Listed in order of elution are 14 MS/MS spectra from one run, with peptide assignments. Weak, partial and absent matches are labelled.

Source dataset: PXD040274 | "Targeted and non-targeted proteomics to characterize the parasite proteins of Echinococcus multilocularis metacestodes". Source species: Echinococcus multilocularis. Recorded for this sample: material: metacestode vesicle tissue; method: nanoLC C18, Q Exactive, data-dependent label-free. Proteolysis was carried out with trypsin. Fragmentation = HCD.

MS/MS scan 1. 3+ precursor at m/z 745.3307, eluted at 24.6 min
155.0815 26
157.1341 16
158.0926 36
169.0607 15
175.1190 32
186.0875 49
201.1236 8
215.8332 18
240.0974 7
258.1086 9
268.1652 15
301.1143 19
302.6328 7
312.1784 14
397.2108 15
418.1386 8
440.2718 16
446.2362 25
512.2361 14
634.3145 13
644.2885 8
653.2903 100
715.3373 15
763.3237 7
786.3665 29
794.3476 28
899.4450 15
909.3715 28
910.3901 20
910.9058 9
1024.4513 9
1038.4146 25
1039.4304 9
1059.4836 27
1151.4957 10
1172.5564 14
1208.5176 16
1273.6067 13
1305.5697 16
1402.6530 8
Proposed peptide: NADLC(cam)EQETLC(cam)IAC(cam)DKHR selected as M+1
Estimated probability: 99%
Peak labels: 158.0926 = a(2), 169.0607 = b(2)-NH3, 175.1190 = y(1), 186.0875 = b(2), 240.0974 = internal-EQ-H2O, 258.1086 = internal-EQ, 301.1143 = b(3), 312.1784 = y(2), 418.1386 = internal-C(cam)EQ, 440.2718 = y(3), 715.3373 = y(5), 786.3665 = y(6), 899.4450 = y(7), 910.3901 = y(14)++, 1024.4513 = y(16)++, 1059.4836 = y(8), 1172.5564 = y(9), 1273.6067 = y(10), 1402.6530 = y(11)

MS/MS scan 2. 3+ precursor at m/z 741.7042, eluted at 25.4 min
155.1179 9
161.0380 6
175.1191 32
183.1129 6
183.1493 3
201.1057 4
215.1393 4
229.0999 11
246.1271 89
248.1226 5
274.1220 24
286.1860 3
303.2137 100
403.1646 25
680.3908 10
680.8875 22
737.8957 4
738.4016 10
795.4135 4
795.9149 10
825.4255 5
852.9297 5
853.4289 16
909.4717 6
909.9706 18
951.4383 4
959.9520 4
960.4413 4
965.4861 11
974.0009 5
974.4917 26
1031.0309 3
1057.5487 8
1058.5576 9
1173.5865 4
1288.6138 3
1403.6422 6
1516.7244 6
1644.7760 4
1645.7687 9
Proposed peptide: C(cam)LEIDDDHKLRPFYDKR selected as M+3
Estimated probability: 99%
Peak labels: 175.1191 = y(1), 246.1271 = a(2), 274.1220 = b(2), 286.1860 = y(2)-NH3, 303.2137 = y(2), 403.1646 = b(3), 680.3908 = y(10)++, 680.8875 = y(10)++ isotope, 737.8957 = y(11)++, 738.4016 = y(11)++ isotope, 795.4135 = y(12)++, 795.9149 = y(12)++ isotope, 825.4255 = y(6), 852.9297 = y(13)++, 853.4289 = y(13)++ isotope, 909.4717 = y(14)++, 909.9706 = y(14)++ isotope, 965.4861 = y(15)-NH3++

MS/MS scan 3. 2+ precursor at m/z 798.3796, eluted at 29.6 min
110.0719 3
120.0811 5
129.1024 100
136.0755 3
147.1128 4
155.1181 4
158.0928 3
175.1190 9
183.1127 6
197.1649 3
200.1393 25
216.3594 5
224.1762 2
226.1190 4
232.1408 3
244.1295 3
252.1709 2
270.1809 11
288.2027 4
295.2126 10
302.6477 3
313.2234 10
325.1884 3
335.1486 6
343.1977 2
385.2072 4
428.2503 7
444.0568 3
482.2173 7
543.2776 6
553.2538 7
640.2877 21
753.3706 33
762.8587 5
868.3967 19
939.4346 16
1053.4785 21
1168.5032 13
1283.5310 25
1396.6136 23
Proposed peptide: AKLDDNADLSAFCGR
Estimated probability: 99%
Peak labels: 120.0811 = imm. F, 158.0928 = y(1)-NH3, 175.1190 = y(1), 183.1127 = b(2)-NH3, 200.1393 = b(2), 232.1408 = y(2), 295.2126 = b(3)-H2O, 313.2234 = b(3), 335.1486 = y(3), 428.2503 = b(4), 482.2173 = y(4), 543.2776 = b(5), 553.2538 = y(5), 640.2877 = y(6), 753.3706 = y(7), 762.8587 = y(14)++, 868.3967 = y(8), 939.4346 = y(9), 1053.4785 = y(10), 1168.5032 = y(11), 1283.5310 = y(12), 1396.6136 = y(13)

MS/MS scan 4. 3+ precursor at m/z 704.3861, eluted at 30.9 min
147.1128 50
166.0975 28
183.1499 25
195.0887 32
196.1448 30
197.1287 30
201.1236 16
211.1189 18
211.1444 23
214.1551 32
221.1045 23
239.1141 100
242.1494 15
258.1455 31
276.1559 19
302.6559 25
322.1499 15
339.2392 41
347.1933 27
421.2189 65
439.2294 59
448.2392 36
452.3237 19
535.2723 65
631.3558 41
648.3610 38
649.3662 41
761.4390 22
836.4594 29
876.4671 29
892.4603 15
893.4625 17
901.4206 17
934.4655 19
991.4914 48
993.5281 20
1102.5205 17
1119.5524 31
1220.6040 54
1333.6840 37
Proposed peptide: HTTVPLKLTQDDLLSTAEK selected as M+1
Estimated probability: 99%
Peak labels: 147.1128 = y(1), 183.1499 = internal-PL-CO, 197.1287 = internal-VP, 201.1236 = internal-TV, 211.1189 = a(2), 211.1444 = internal-PL, 221.1045 = b(2)-H2O, 239.1141 = b(2), 258.1455 = y(2)-H2O, 276.1559 = y(2), 322.1499 = b(3)-H2O, 339.2392 = internal-PLK, 347.1933 = y(3), 421.2189 = b(4)-H2O, 439.2294 = b(4), 448.2392 = y(4), 452.3237 = internal-PLKL, 535.2723 = y(5), 631.3558 = b(6)-H2O, 648.3610 = y(6), 649.3662 = b(6), 761.4390 = y(7), 836.4594 = y(15)++, 876.4671 = y(8), 991.4914 = y(9), 1102.5205 = y(10)-NH3, 1119.5524 = y(10), 1220.6040 = y(11), 1333.6840 = y(12)

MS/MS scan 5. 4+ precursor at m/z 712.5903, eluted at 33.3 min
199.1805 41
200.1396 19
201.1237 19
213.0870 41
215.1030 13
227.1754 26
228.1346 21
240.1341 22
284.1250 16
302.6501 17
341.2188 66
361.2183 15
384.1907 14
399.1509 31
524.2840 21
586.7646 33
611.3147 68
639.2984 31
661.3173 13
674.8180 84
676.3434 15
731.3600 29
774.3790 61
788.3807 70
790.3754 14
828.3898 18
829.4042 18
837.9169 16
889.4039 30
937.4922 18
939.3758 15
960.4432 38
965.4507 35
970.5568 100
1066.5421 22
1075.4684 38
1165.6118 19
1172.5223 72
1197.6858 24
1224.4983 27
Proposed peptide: DVETHFVHPTNALNVPDADYSYSVR selected as M+1
Estimated probability: 99%
Peak labels: 200.1396 = internal-LN-CO, 213.0870 = internal-PD, 215.1030 = b(2), 228.1346 = internal-LN, 284.1250 = internal-PDA, 361.2183 = y(3), 384.1907 = internal-PTNA, 399.1509 = internal-PDAD, 524.2840 = y(4), 586.7646 = y(10)++, 611.3147 = y(5), 639.2984 = b(11)++, 674.8180 = b(12)++, 731.3600 = b(13)++, 774.3790 = y(6), 788.3807 = b(14)++, 828.3898 = b(7), 829.4042 = b(15)-NH3++, 837.9169 = b(15)++, 889.4039 = y(7), 960.4432 = y(8), 965.4507 = b(8), 1075.4684 = y(9), 1172.5223 = y(10)

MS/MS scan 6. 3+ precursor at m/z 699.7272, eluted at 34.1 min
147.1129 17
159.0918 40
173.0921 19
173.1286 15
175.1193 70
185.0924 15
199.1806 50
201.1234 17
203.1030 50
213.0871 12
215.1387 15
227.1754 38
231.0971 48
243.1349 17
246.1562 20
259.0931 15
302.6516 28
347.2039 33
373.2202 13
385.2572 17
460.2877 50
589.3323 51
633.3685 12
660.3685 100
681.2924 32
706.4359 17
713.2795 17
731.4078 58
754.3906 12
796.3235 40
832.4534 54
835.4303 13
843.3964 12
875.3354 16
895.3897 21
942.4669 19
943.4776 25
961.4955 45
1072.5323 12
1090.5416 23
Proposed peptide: LIVWDGYTTNKVHAIPLR selected as M+1
Estimated probability: 50%
Peak labels: 159.0918 = imm. W, 175.1193 = y(1), 199.1806 = a(2), 227.1754 = b(2), 385.2572 = y(3), 706.4359 = y(6)

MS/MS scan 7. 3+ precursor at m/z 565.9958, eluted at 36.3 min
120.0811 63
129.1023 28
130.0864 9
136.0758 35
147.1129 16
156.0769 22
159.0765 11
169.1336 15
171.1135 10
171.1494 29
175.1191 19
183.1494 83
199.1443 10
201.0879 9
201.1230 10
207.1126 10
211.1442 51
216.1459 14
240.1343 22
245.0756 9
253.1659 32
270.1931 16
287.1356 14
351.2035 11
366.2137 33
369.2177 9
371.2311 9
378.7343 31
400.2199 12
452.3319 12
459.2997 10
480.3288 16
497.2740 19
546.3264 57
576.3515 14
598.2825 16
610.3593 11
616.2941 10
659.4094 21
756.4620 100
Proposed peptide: GTVAESAPIIPISAQLK selected as M+1
Estimated probability: 90%
Peak labels: 129.1023 = y(1)-H2O, 130.0864 = y(1)-NH3, 147.1129 = y(1), 159.0765 = b(2), 240.1343 = b(3)-H2O, 287.1356 = internal-SAQ, 371.2311 = y(3)-NH3, 378.7343 = y(7)++, 400.2199 = internal-ISAQ, 497.2740 = internal-PISAQ, 546.3264 = y(5), 598.2825 = b(7)-H2O, 610.3593 = internal-PISAQL, 616.2941 = b(7), 659.4094 = y(6), 756.4620 = y(7)

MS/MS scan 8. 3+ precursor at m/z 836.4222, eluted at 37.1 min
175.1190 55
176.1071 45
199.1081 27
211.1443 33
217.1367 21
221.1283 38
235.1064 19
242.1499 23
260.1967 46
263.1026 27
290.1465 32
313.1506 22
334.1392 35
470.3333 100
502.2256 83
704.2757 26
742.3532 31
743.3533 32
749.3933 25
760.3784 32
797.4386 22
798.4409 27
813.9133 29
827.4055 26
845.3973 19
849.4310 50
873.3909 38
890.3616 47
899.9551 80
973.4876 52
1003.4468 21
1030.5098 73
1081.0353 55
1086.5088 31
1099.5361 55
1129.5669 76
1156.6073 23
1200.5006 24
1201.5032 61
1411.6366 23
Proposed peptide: FTPTNFTAEANRPWLPMQTQR selected as M+1
Estimated probability: 90%
Peak labels: 175.1190 = y(1), 199.1081 = internal-TP, 211.1443 = internal-LP, 221.1283 = a(2), 313.1506 = internal-PTN, 743.3533 = y(6)-NH3, 749.3933 = y(12)++, 760.3784 = y(6), 813.9133 = y(13)++, 849.4310 = y(14)++, 899.9551 = y(15)++, 973.4876 = y(16)++, 1030.5098 = y(17)++, 1081.0353 = y(18)++, 1129.5669 = y(19)++

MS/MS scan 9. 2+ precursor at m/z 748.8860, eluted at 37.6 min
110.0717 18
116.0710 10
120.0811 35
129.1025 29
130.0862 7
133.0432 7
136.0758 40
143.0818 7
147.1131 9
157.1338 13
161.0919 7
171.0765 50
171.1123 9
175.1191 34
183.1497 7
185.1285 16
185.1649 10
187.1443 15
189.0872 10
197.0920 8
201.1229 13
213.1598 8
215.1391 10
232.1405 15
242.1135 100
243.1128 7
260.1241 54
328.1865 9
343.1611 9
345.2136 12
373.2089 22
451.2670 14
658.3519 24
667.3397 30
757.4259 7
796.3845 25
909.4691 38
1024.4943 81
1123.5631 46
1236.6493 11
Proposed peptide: STALVDLESEYIR selected as M+1
Estimated probability: 99%
Peak labels: 136.0758 = imm. Y, 157.1338 = internal-AL-CO, 161.0919 = a(2), 171.0765 = b(2)-H2O, 175.1191 = y(1), 185.1285 = internal-AL, 185.1649 = internal-LV-CO, 189.0872 = b(2), 213.1598 = internal-LV, 242.1135 = b(3)-H2O, 260.1241 = b(3), 328.1865 = internal-LVD, 345.2136 = a(4), 373.2089 = b(4), 451.2670 = y(3), 667.3397 = y(5), 796.3845 = y(6), 909.4691 = y(7), 1024.4943 = y(8), 1123.5631 = y(9), 1236.6493 = y(10)

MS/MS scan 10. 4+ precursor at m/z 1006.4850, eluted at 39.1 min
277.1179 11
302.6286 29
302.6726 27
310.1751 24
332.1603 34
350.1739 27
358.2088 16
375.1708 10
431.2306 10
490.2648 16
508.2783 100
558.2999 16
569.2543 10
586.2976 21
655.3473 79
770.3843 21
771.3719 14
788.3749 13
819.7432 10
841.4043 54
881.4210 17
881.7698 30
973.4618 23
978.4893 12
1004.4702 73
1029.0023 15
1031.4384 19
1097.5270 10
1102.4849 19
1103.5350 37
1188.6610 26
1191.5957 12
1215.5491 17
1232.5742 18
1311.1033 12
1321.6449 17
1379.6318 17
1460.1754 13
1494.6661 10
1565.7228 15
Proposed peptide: VYSVHSNEDAIKHELITHGPVEADFEVYADFPTYK selected as M+2
Estimated probability: 90%
Peak labels: 277.1179 = internal-FE, 310.1751 = y(2), 332.1603 = b(3)-H2O, 350.1739 = b(3), 431.2306 = b(4)-H2O, 490.2648 = y(4)-H2O, 508.2783 = y(4), 558.2999 = a(5), 586.2976 = b(5), 655.3473 = y(5), 770.3843 = y(6), 841.4043 = y(7), 881.4210 = b(24)+++, 973.4618 = b(26)+++, 1004.4702 = y(8), 1029.0023 = b(18)-NH3++, 1031.4384 = b(9), 1102.4849 = b(10), 1103.5350 = y(9), 1215.5491 = b(11), 1232.5742 = y(10), 1321.6449 = b(24)++, 1379.6318 = y(11), 1494.6661 = y(12), 1565.7228 = y(13)

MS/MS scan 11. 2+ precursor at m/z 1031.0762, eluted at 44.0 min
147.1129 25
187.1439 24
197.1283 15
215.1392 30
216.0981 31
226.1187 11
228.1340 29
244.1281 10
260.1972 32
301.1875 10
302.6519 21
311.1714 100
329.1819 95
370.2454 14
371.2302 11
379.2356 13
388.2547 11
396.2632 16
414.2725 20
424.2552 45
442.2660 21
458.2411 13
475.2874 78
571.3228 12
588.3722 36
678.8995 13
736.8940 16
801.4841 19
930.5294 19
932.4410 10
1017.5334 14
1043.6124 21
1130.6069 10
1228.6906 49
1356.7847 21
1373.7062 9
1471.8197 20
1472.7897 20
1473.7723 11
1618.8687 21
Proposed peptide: GGITIFDKGQLENVISQLK selected as M+1
Estimated probability: 99%
Peak labels: 147.1129 = y(1), 187.1439 = internal-IT-CO, 197.1283 = internal-IT-H2O, 215.1392 = internal-IT, 216.0981 = internal-SQ, 228.1340 = b(3), 244.1281 = internal-DK, 260.1972 = y(2), 301.1875 = a(4), 311.1714 = b(4)-H2O, 329.1819 = b(4), 370.2454 = y(3)-H2O, 371.2302 = y(3)-NH3, 388.2547 = y(3), 414.2725 = a(5), 424.2552 = b(5)-H2O, 442.2660 = b(5), 475.2874 = y(4), 571.3228 = b(6)-H2O, 588.3722 = y(5), 678.8995 = y(12)++, 736.8940 = b(14)++, 801.4841 = y(7), 930.5294 = y(8), 1017.5334 = b(10), 1043.6124 = y(9), 1228.6906 = y(11), 1356.7847 = y(12), 1373.7062 = b(13), 1471.8197 = y(13), 1472.7897 = b(14), 1618.8687 = y(14)

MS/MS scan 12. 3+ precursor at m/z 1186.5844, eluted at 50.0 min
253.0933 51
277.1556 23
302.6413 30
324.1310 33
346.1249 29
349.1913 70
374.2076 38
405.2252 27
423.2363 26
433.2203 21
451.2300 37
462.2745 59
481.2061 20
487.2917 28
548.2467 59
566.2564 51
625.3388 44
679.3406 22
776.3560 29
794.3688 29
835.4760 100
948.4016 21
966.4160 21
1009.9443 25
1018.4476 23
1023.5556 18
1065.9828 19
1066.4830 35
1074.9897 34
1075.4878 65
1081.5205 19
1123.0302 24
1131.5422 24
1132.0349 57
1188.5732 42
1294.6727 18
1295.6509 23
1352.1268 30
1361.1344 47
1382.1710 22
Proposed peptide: ELAHDLDGDLSGYFRDC(cam)AILLTEDPIYLMAK selected as M+3
Estimated probability: 90%
Peak labels: 253.0933 = internal-HD, 277.1556 = internal-IY, 324.1310 = internal-AHD, 346.1249 = internal-TED, 349.1913 = y(3), 374.2076 = internal-PIY, 423.2363 = a(4), 433.2203 = b(4)-H2O, 451.2300 = b(4), 462.2745 = y(4), 481.2061 = internal-HDLD, 487.2917 = internal-PIYL, 548.2467 = b(5)-H2O, 566.2564 = b(5), 625.3388 = y(5), 679.3406 = b(6), 776.3560 = b(7)-H2O, 794.3688 = b(7), 835.4760 = y(7), 948.4016 = b(9)-H2O, 966.4160 = b(9), 1018.4476 = b(18)++, 1065.9828 = b(19)-H2O++, 1066.4830 = b(19)-NH3++, 1074.9897 = b(19)++, 1075.4878 = b(19)++ isotope, 1352.1268 = b(24)-NH3++

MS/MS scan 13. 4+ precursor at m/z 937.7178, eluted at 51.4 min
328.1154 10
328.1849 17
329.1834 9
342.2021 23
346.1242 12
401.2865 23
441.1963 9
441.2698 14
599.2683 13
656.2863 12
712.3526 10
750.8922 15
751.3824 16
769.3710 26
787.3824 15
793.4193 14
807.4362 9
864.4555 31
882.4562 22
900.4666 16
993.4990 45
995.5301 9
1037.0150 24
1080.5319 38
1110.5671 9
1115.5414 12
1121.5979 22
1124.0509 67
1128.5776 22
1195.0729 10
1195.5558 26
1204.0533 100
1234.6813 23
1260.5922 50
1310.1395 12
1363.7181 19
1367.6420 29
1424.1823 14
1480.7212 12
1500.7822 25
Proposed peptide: GLGTDETILIDVIC(cam)SSSNEEIHELKEAYNDILR selected as M+1
Estimated probability: 99%
Peak labels: 328.1154 = internal-TDE-H2O, 328.1849 = internal-IDV, 329.1834 = b(4), 342.2021 = internal-LID, 346.1242 = internal-TDE, 401.2865 = y(3), 441.2698 = internal-LIDV, 656.2863 = b(7)-H2O, 750.8922 = y(12)++, 769.3710 = b(8)-H2O, 787.3824 = b(8), 793.4193 = y(6), 807.4362 = y(13)++, 864.4555 = y(7), 882.4562 = b(9)-H2O, 900.4666 = b(9), 993.4990 = y(8), 1037.0150 = y(17)++, 1080.5319 = y(18)++, 1110.5671 = b(11)-H2O, 1115.5414 = y(19)-NH3++, 1121.5979 = y(9), 1124.0509 = y(19)++, 1128.5776 = b(11), 1195.5558 = y(20)-NH3++, 1204.0533 = y(20)++, 1234.6813 = y(10), 1310.1395 = y(22)++, 1363.7181 = y(11), 1367.6420 = y(23)++, 1424.1823 = y(24)++

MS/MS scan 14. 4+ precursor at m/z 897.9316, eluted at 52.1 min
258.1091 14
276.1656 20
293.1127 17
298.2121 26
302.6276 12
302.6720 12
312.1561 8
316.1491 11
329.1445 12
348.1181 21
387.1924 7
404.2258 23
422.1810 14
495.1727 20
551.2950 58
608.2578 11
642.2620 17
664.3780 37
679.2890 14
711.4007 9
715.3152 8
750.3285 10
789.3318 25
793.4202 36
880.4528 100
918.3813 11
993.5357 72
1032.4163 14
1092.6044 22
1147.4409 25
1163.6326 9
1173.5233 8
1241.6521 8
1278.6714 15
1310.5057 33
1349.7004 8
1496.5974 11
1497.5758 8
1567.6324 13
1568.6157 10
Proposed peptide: DSYELAAEGEEKESELSLDAAADAVLSELFQTR selected as M+2
Estimated probability: 90%
Peak labels: 258.1091 = internal-AEG, 276.1656 = y(2), 293.1127 = internal-YE, 316.1491 = internal-SLD, 329.1445 = internal-AAEG, 348.1181 = b(3)-H2O, 387.1924 = y(3)-NH3, 404.2258 = y(3), 495.1727 = b(4), 551.2950 = y(4), 608.2578 = b(5), 664.3780 = y(5), 679.2890 = b(6), 750.3285 = b(7), 793.4202 = y(6), 880.4528 = y(7), 918.3813 = b(9)-H2O, 993.5357 = y(8), 1092.6044 = y(9), 1163.6326 = y(10), 1278.6714 = y(11), 1349.7004 = y(12)